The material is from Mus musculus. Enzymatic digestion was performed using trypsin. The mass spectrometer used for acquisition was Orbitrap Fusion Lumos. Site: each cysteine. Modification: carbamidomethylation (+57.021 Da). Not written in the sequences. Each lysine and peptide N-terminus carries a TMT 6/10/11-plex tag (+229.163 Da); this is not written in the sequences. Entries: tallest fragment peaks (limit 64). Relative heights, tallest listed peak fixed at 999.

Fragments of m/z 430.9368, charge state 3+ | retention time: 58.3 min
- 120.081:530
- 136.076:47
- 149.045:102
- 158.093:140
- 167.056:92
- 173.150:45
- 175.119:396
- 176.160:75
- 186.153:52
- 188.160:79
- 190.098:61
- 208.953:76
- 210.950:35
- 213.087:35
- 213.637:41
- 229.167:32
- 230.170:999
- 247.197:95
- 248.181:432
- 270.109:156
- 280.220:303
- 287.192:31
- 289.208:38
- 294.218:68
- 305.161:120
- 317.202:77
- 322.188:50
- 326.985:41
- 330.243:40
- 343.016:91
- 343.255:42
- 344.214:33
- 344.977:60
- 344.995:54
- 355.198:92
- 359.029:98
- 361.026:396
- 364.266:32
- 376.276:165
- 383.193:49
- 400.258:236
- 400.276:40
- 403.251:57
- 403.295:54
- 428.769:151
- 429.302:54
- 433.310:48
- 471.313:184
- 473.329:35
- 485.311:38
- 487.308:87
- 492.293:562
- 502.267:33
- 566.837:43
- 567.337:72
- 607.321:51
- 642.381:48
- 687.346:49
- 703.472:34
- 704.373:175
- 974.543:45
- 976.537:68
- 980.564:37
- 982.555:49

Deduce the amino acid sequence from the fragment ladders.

Precursor neutral mass is 1289.789 Da (m/z 430.9368, charge state 3+).

y fragments, read from the C-terminus, starting with one water and one proton (19.018):
y1 175.119: +156.101 = R
y2 322.188: +147.069 = F
y4 492.293: +170.105 = perhaps A + V, or G + L/I (order unknown)
y5 607.321: +115.028 = D
y6 704.373: +97.052 = P
Step from the final y ion to the whole peptide (MH+): 586.42 = K(+229.16) with the terminal +229.16

Partial sequence: KPD<170.105>FR.

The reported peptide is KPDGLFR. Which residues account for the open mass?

Gap 170.105 -> GL (170.106)
Peptide mass: 1289.786 Da (calculated).

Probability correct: 0.99
Interpreted peaks:
mz,ion
175.119,y1
322.188,y2
492.293,y4
607.321,y5
704.373,y6
294.218,b1++
400.258,b3++
428.769,b4++
485.311,b5++
158.093,y1-NH3
305.161,y2-NH3
687.346,y6-NH3
270.109,int PDG
383.193,int PDGL
120.081,immonium F
230.170,tag ion